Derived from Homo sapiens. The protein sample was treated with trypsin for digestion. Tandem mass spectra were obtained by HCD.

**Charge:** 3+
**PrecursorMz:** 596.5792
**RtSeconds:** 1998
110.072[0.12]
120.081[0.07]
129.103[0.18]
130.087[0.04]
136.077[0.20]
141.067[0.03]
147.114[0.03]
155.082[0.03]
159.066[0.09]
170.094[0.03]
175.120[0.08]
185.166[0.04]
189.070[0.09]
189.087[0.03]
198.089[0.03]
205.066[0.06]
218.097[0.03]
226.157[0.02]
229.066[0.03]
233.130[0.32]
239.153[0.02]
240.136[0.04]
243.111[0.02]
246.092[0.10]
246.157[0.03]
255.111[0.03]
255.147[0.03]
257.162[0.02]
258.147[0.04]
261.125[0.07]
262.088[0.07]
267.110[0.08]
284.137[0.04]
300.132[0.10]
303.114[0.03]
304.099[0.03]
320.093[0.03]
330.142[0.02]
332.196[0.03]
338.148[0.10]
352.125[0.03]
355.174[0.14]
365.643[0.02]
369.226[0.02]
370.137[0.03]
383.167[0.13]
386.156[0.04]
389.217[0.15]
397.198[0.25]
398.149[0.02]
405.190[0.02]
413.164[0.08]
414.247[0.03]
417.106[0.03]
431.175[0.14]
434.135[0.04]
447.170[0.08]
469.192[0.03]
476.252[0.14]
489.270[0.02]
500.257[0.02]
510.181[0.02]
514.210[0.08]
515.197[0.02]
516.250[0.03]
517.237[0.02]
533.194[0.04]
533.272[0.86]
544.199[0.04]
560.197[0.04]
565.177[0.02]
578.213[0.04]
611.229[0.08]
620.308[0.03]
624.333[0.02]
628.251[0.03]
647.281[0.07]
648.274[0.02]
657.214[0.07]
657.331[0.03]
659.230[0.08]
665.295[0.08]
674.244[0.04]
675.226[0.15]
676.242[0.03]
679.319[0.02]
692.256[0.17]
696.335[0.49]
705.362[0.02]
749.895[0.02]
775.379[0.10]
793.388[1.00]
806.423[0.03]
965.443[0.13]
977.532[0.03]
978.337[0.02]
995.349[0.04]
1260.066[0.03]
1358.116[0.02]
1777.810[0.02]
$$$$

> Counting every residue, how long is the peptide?
19 residues.

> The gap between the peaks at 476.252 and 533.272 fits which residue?
Between the peaks lies a gap of 57.020, matching glycine (G), for which the residue mass is 57.021.

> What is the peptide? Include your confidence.
MGGGGAM[Oxidation]NMGDPYGSGGQK (prob. 0.95)

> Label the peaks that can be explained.
147.114: y1+ +K, 332.196: y3+ +GQ, 389.217: y4+ +G, 476.252: y5+ +S, 533.272: y6+ +G, 696.335: y7+ +Y, 793.388: y8+ +P, 397.198: y8++, 965.443: y10+ +GD, 189.070: b2+ +MG, 246.092: b3+ +G, 303.114: b4+ +G, 431.175: b6+ +GA, 578.213: b7+ +M[Oxidation], 692.256: b8+ +N, 995.349: b11+ +MGD, 129.103: y1-H2O+, 130.087: y1-NH3+, 257.162: y2-H2O+, 258.147: y2-NH3+, 516.250: y6-NH3+, 679.319: y7-NH3+, 775.379: y8-H2O+, 413.164: b6-H2O+, 514.210: b7-CH4SO+, 560.197: b7-H2O+, 628.251: b8-CH4SO+, 674.244: b8-H2O+, 675.226: b8-NH3+, 218.097: a3+, 233.130: int. PY-CO, 243.111: int. GGQ, 261.125: int. PY, 262.088: int. M[Oxidation]N, 304.099: int. MGD, 330.142: int. SGGQ, 136.077: immonium Y

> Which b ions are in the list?
b2, b3, b4, b6, b7, b8 and b11.

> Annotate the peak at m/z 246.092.
At m/z 246.092: b3+, corresponding to the first 3 residues (MGG), charge 1+.